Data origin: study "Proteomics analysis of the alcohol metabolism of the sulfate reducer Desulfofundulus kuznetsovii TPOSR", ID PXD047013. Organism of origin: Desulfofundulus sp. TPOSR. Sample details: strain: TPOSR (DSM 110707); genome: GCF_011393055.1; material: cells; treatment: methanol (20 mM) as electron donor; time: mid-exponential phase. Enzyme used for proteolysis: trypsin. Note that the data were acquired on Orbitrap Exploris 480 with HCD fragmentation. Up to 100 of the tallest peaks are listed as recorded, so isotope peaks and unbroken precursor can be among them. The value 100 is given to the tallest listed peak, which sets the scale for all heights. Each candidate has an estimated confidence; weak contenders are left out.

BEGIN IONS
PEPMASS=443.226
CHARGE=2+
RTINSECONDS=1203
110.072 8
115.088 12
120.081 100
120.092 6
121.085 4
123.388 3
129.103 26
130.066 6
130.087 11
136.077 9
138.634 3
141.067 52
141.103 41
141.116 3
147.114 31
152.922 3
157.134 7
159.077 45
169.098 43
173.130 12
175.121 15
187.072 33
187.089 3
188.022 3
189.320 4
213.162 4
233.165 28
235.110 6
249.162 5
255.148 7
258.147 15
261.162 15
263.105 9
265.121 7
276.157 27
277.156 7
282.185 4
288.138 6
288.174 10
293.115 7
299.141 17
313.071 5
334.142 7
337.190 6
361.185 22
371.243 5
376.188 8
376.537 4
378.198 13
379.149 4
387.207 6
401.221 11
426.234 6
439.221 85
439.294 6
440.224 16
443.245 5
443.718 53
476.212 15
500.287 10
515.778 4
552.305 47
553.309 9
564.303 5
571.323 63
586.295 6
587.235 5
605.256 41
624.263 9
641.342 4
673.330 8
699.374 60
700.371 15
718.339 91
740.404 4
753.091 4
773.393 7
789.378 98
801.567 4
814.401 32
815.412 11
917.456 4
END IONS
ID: ADFIYEK (99%)
PTMs: none | Bond coverage: 6 of 6 | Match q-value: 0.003 | Peptide ends: one end was not made by the enzyme | Stretches of unproven order: none
Fragment annotation: 120.081 -> immonium F | 121.085 -> immonium F isotope | 129.103 -> y1-H2O+ | 130.087 -> y1-NH3+ | 136.077 -> immonium Y | 147.114 -> y1+ | 159.077 -> a2+ | 187.072 -> b2+ | 258.147 -> y2-H2O+ | 276.157 -> y2+ | 334.142 -> b3+ | 376.188 -> int DFI | 439.221 -> y3+ | 440.224 -> y3+ isotope | 552.305 -> y4+ | 553.309 -> y4+ isotope | 699.374 -> y5+ | 700.371 -> y5+ isotope | 814.401 -> y6+